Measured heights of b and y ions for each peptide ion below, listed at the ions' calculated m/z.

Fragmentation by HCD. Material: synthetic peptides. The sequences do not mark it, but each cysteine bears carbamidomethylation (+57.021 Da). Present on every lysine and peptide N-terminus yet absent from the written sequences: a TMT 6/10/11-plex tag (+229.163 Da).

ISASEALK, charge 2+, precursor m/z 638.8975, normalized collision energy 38
    (343.254 0.810) "b1+"
    (376.276 1.000) "y1+"
    (430.286 0.390) "b2+"
    (489.360 0.320) "y2+"
    (501.323 0.250) "b3+"
    (560.397 0.440) "y3+"
    (588.355 0.210) "b4+"
    (717.398 0.470) "b5+"
    (776.472 0.270) "y5+"
    (788.435 0.460) "b6+"
    (847.509 0.190) "y6+"
    (901.519 0.250) "b7+"
    (934.541 0.760) "y7+"

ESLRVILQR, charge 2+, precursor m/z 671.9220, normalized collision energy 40
    (175.119 1.000) "y1+"
    (303.178 0.080) "y2+"
    (358.219 0.170) "b4++"
    (359.213 0.240) "b1+"
    (407.753 0.060) "b5++"
    (416.262 0.090) "y3+"
    (446.245 0.160) "b2+"
    (449.303 0.030) "y7++"
    (464.295 0.090) "b6++"
    (492.819 0.350) "y8++"
    (520.837 0.090) "b7++"
    (529.346 0.120) "y4+"
    (559.329 0.130) "b3+"
    (584.866 0.220) "b8++"
    (628.414 0.190) "y5+"
    (715.430 0.080) "b4+"
    (814.498 0.040) "b5+"
    (927.582 0.060) "b6+"
    (984.631 0.050) "y8+"
    (1040.667 0.120) "b7+"

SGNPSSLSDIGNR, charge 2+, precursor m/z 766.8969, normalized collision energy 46
    (175.119 0.470) "y1+"
    (289.162 0.050) "y2+"
    (317.202 0.220) "b1+"
    (346.183 0.120) "y3+"
    (374.224 0.240) "b2+"
    (459.267 1.000) "y4+"
    (488.267 0.710) "b3+"
    (574.294 0.050) "y5+"
    (585.319 0.060) "b4+"
    (661.326 0.040) "y6+"
    (672.351 0.140) "b5+"
    (759.383 0.160) "b6+"
    (774.410 0.030) "y7+"
    (861.442 0.030) "y8+"
    (872.468 0.030) "b7+"
    (948.474 0.030) "y9+"
    (959.500 0.020) "b8+"
    (1045.527 0.080) "y10+"
    (1074.526 0.100) "b9+"
    (1216.592 0.010) "y12+"

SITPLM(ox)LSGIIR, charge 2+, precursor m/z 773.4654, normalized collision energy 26
    (175.119 0.010) "y1+"
    (317.202 0.010) "b1+"
    (430.286 0.020) "b2+"
    (531.334 0.020) "b3+"
    (741.471 1.000) "b5+"
    (1015.597 0.010) "y9+"

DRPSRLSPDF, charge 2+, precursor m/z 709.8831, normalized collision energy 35
    (166.086 0.010) "y1+"
    (281.113 0.020) "y2+"
    (345.197 0.180) "b1+"
    (378.166 0.080) "y3+"
    (421.246 0.090) "b5++"
    (465.198 0.020) "y4+"
    (501.298 0.070) "b2+"
    (521.304 0.030) "b7++"
    (537.788 0.280) "y9++"
    (569.830 0.050) "b8++"
    (627.344 1.000) "b9++"
    (918.468 0.090) "y8+"
    (1074.569 0.020) "y9+"

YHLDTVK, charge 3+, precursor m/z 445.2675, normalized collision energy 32
    (265.650 1.000) "b2++"
    (322.192 0.200) "b3++"
    (376.276 0.410) "y1+"
    (379.705 0.280) "b4++"
    (430.229 0.050) "b5++"
    (475.344 0.180) "y2+"
    (530.292 0.310) "b2+"
    (576.392 0.330) "y3+"
    (691.419 0.440) "y4+"
    (758.403 0.020) "b4+"
    (804.503 0.180) "y5+"

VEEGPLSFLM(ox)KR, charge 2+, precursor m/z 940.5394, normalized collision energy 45
    (175.119 0.590) "y1+"
    (329.239 0.900) "b1+"
    (458.281 1.000) "b2+"
    (532.377 0.270) "y2+"
    (587.324 0.680) "b3+"
    (644.345 0.480) "b4+"
    (741.398 0.140) "b5+"
    (854.482 0.270) "b6+"
    (941.514 0.300) "b7+"
    (1088.583 0.230) "b8+"
    (1201.667 0.110) "b9+"

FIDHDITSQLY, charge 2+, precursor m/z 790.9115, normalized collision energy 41
    (182.081 0.030) "y1+"
    (377.239 0.100) "b1+"
    (429.221 1.000) "b5++"
    (485.763 0.040) "b6++"
    (490.323 0.080) "b2+"
    (536.287 0.010) "b7++"
    (605.350 0.640) "b3+"
    (742.409 0.050) "b4+"
    (857.435 0.200) "b5+"
    (970.520 0.010) "b6+"

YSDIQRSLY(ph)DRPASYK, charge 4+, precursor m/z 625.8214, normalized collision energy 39
    (270.173 0.020) "y2++"
    (376.276 0.370) "y1+"
    (393.234 0.070) "b1+"
    (397.734 0.060) "y5++"
    (475.785 0.420) "y6++"
    (480.266 0.070) "b2+"
    (496.772 0.170) "b6++"
    (533.298 0.060) "y7++"
    (539.339 0.170) "y2+"
    (540.288 0.040) "b7++"
    (555.617 0.030) "y11+++"
    (569.608 0.180) "b11+++"
    (595.292 1.000) "b3+"
    (596.830 0.100) "b8++"
    (598.303 0.020) "y12+++"
    (635.998 0.460) "y13+++"
    (654.813 0.110) "y8++"
    (697.408 0.080) "y4+"
    (703.351 0.030) "y15+++"
    (708.377 0.150) "b4+"
    (709.003 0.040) "b15+++"
    (711.355 0.090) "y9++"
    (718.345 0.050) "b9++"
    (754.871 0.220) "y10++"
    (775.858 0.170) "b10++"
    (794.461 0.230) "y5+"
    (836.435 0.050) "b5+"

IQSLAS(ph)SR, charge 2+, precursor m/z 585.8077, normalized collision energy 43
    (175.119 1.000) "y1+"
    (262.151 0.340) "y2+"
    (343.254 0.700) "b1+"
    (471.313 0.510) "b2+"
    (558.345 0.860) "b3+"
    (671.429 0.290) "b4+"
    (742.466 0.050) "b5+"

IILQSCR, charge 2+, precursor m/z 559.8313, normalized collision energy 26
    (175.119 0.590) "y1+"
    (335.150 0.040) "y2+"
    (343.254 0.870) "b1+"
    (422.182 0.100) "y3+"
    (456.338 0.480) "b2+"
    (550.240 0.180) "y4+"
    (569.422 0.420) "b3+"
    (663.324 0.330) "y5+"
    (697.481 0.480) "b4+"
    (776.408 1.000) "y6+"
    (784.513 0.270) "b5+"
    (944.544 0.190) "b6+"

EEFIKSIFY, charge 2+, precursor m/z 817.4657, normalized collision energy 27
    (329.150 0.030) "y2+"
    (359.213 0.090) "b1+"
    (488.255 0.110) "b2+"
    (553.337 0.180) "b5++"
    (596.853 0.220) "b6++"
    (635.324 0.060) "b3+"
    (653.395 0.960) "b7++"
    (726.929 1.000) "b8++"
    (748.408 0.100) "b4+"
    (886.524 0.100) "y5+"
    (999.608 0.050) "y6+"
    (1105.666 0.010) "b5+"
    (1146.676 0.090) "y7+"
    (1275.719 0.080) "y8+"

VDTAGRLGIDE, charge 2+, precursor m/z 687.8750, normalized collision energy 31
    (263.087 0.070) "y2+"
    (329.239 0.090) "b1+"
    (415.240 0.070) "b6++"
    (444.266 0.250) "b2+"
    (471.782 0.020) "b7++"
    (500.293 0.020) "b8++"
    (545.313 0.020) "b3+"
    (546.277 0.010) "y5+"
    (556.835 0.060) "b9++"
    (614.348 1.000) "b10++"
    (616.350 0.030) "b4+"
    (673.372 0.020) "b5+"
    (759.400 0.010) "y7+"
    (830.437 0.030) "y8+"
    (931.484 0.130) "y9+"
    (1046.511 0.060) "y10+"

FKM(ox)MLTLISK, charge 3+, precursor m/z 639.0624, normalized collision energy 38
    (288.700 0.010) "y3++"
    (367.752 0.120) "b2++"
    (376.276 0.320) "y1+"
    (377.239 0.090) "b1+"
    (395.765 0.020) "y5++"
    (441.270 0.100) "b3++"
    (463.308 1.000) "y2+"
    (506.790 0.230) "b4++"
    (517.828 0.120) "y7++"
    (563.332 0.270) "b5++"
    (576.392 0.710) "y3+"
    (613.856 0.350) "b6++"
    (670.398 0.230) "b7++"
    (689.476 0.320) "y4+"
    (726.940 0.070) "b8++"
    (734.497 0.020) "b2+"
    (769.974 0.060) "y9++"
    (770.456 0.050) "b9++"
    (790.524 0.390) "y5+"
    (881.532 0.110) "b3+"
    (903.608 0.120) "y6+"
    (1034.648 0.040) "y7+"
    (1538.941 0.020) "y9+"